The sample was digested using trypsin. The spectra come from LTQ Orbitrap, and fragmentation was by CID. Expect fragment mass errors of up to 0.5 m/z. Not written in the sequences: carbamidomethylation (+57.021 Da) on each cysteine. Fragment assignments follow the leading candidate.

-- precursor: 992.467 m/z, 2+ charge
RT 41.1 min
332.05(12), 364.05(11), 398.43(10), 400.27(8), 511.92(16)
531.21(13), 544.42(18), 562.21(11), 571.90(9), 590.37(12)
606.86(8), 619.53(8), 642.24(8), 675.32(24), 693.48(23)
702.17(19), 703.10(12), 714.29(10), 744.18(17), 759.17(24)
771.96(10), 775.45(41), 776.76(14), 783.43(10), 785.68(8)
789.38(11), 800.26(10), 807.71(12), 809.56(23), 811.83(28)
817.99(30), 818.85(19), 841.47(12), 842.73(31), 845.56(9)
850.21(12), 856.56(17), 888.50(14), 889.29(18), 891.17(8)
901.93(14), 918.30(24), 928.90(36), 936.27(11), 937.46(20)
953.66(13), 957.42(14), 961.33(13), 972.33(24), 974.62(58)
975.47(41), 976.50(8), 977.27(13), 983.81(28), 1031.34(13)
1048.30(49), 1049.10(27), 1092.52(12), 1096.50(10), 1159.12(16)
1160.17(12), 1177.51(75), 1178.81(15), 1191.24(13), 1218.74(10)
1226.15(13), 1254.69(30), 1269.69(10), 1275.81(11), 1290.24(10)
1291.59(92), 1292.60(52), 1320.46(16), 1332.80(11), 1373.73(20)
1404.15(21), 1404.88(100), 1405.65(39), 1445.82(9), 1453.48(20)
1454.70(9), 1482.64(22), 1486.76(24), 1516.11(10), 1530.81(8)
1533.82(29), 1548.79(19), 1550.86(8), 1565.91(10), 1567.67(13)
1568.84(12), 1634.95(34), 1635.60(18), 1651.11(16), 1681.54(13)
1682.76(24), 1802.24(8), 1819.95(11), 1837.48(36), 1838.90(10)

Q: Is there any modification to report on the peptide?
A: None.

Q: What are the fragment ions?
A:
1404.88	y12
1291.59	y11
1177.51	y10
1292.60	y11 M+1
1048.30	y9
775.45	y7
1634.95	y14
817.99	y14^2
1533.82	y13
983.81	precursor-H2O^2
675.32	b6-H2O
693.48	b6
1453.48	b12
1548.79	b13-H2O
888.50	y8
531.21	y5
332.05	b3-H2O
936.27	b8
562.21	b5-H2O
789.38	b7-H2O
1096.50	b9
400.27	y4-H2O

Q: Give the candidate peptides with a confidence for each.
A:
* YSVTELNECLDELDGVK (0.99)

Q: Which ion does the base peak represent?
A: m/z 1404.88 is identified as y12, representing the last 12 residues (LNECLDELDGVK), charge 1+.

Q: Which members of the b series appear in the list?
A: b6, b8, b9 and b12.

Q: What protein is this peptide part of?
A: Thioether cross-link-forming SCIFF peptide maturase (scfB, A0A1F2PIU3, Acetobacterium wieringae), residues 51 to 67.